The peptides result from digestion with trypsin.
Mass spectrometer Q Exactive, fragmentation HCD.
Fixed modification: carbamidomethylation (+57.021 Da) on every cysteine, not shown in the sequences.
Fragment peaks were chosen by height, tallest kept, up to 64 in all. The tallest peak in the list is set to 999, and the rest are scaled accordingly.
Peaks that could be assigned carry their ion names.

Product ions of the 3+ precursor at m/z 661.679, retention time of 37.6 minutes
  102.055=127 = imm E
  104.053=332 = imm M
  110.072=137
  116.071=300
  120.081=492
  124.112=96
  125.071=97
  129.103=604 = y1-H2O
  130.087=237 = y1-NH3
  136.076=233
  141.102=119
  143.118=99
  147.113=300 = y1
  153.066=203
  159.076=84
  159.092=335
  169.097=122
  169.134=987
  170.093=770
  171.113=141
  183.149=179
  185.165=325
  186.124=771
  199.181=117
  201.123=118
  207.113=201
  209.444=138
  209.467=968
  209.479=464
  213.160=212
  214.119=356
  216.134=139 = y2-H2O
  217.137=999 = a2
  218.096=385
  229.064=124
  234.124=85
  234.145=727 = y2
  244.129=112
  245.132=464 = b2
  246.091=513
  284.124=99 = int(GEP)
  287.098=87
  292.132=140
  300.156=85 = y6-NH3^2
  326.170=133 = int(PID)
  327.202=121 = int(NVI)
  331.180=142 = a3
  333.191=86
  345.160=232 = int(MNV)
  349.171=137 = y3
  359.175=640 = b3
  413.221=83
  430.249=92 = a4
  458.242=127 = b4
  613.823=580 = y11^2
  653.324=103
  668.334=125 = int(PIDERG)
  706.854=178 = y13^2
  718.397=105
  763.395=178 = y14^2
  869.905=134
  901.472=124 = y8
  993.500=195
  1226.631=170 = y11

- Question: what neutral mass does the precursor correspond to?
  1982.015 Da, the result of (m/z minus 1.00728) times 3.

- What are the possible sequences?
  1. IMNVIGEPIDERGPIDSK - 99%